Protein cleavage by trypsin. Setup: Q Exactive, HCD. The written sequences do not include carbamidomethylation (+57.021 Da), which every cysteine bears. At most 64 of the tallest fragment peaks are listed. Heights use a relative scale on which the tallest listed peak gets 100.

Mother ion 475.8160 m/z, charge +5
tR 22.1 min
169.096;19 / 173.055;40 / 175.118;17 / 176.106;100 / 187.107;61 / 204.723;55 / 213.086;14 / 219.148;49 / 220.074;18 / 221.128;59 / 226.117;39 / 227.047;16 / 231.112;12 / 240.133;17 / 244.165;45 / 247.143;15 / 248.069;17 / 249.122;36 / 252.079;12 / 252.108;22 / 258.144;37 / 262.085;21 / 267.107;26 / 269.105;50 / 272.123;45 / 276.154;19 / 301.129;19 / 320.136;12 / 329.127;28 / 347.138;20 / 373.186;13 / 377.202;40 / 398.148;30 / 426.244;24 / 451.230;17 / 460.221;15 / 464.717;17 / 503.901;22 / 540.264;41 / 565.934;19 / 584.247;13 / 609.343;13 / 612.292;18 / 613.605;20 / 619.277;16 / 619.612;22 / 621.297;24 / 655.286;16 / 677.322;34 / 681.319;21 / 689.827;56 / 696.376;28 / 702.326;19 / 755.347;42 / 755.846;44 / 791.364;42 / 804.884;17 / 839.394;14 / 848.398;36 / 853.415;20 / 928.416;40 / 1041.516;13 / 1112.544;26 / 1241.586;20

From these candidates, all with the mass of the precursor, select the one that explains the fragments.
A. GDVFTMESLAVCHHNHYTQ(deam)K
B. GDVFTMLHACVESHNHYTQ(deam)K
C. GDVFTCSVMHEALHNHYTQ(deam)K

Which one? C, GDVFTCSVMHEALHNHYTQ(deam)K. Matches (b and y ions) = 10 for A, 10 for B and 21 for C.

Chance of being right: 99%
Assigned peaks: 173.055 = b2; 258.144 = y2-H2O; 272.123 = b3; 276.154 = y2; 329.127 = CSV-H2O internal; 347.138 = CSV internal; 377.202 = y3; 398.148 = MHE internal; 451.230 = HEAL internal; 460.221 = y11 3+; 464.717 = y7 2+; 503.901 = y12 3+; 540.264 = y4; 565.934 = y14 3+; 612.292 = y10-H2O 2+; 619.277 = y15 3+; 619.612 = y15 3+ 13C; 621.297 = y10 2+; 677.322 = y5; 681.319 = y11-NH3 2+; 689.827 = y11 2+; 755.347 = y12 2+; 755.846 = y12 2+ 13C; 791.364 = y6; 804.884 = y13 2+; 839.394 = y14-H2O 2+; 848.398 = y14 2+; 928.416 = y7; 1041.516 = y8; 1112.544 = y9; 1241.586 = y10